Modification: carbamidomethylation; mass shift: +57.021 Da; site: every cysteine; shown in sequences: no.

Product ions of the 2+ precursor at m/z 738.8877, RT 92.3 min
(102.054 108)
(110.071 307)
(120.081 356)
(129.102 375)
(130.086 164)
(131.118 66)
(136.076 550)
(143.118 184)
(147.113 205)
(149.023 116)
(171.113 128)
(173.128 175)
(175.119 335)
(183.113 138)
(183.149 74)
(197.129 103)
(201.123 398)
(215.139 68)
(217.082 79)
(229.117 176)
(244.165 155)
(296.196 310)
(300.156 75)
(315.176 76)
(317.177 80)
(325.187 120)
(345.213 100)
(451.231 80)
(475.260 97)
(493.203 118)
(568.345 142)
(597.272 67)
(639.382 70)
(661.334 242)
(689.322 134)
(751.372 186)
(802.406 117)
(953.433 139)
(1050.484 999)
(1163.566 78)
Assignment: LSILPSDFEGKDR
How sure: 99%
Runners-up: n/a
Elemental formula: C65H105N17O22; Error: -0.8 ppm; Intensity explained: 44%; Backbone bonds with an ion: 7 of 12; Source protein: Vacuolar protein sorting-associated protein 28 homolog (A0A3Q0KH76); Order taken from the database: L1-S2, S6-D7, F8-E9, G10-D12
Ion assignments: Imm-E 102.054; Imm-F 120.081; a2 173.128; y1 175.119; b2-H2O 183.113; b2 201.123; b3-H2O 296.196; y4 475.260; y6 751.372; y8 953.433; y9 1050.484; y10 1163.566

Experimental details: In terms of species, the sample is from Schistosoma mansoni. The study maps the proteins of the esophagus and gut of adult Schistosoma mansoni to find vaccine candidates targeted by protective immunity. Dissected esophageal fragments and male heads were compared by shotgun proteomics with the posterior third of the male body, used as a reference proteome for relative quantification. Sample details: material: male head; time: adult, 45 days after mouse infection; sex: male. Proteins were cut into peptides with trypsin.